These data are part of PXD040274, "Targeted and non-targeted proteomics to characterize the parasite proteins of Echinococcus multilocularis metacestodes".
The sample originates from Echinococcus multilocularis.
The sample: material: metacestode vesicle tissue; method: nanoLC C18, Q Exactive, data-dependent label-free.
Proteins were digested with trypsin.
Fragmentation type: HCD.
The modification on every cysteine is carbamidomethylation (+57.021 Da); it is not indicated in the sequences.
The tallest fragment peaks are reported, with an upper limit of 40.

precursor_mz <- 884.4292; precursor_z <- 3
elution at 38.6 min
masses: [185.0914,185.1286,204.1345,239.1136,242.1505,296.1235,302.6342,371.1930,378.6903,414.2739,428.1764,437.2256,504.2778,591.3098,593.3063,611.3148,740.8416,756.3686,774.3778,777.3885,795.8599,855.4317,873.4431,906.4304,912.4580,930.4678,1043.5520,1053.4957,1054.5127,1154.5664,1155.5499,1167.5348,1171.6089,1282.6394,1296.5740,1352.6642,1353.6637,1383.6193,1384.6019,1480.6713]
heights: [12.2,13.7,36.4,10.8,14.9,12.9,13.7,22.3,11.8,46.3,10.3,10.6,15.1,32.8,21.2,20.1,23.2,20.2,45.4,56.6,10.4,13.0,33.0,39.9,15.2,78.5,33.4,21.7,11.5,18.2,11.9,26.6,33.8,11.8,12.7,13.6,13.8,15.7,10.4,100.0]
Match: HTGLTTYVGLQPSENFEWSSIER [very high]
Chemical formula: C118H175N31O39
Monoisotopic mass: 2650.2663 Da
Matched intensity: 76%
Bonds covered: 15 of 22
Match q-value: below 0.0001
Ions assigned:
| m/z | ion |
|---|---|
| 1480.6713 | y12 |
| 930.4678 | b9 |
| 777.3885 | y6 |
| 774.3778 | b7 |
| 906.4304 | y7 |
| 1171.6089 | b11 |
| 1043.5520 | b10 |
| 873.4431 | b8 |
| 591.3098 | y5 |
| 1167.5348 | y9 |
| 740.8416 | y12++ |
| 1053.4957 | y8 |
| 593.3063 | b6-H2O |
| 756.3686 | b7-H2O |
| 611.3148 | b6 |
| 1383.6193 | y11 |
| 912.4580 | b9-H2O |
| 504.2778 | y4 |
| 242.1505 | internal-LQ |
| 855.4317 | b8-H2O |
| 1296.5740 | y10 |
| 185.0914 | internal-PS |
| 378.6903 | b7-H2O++ |
| 239.1136 | b2 |
| 437.2256 | b8++ |
| 795.8599 | y13-H2O++ |
| 428.1764 | internal-PSEN |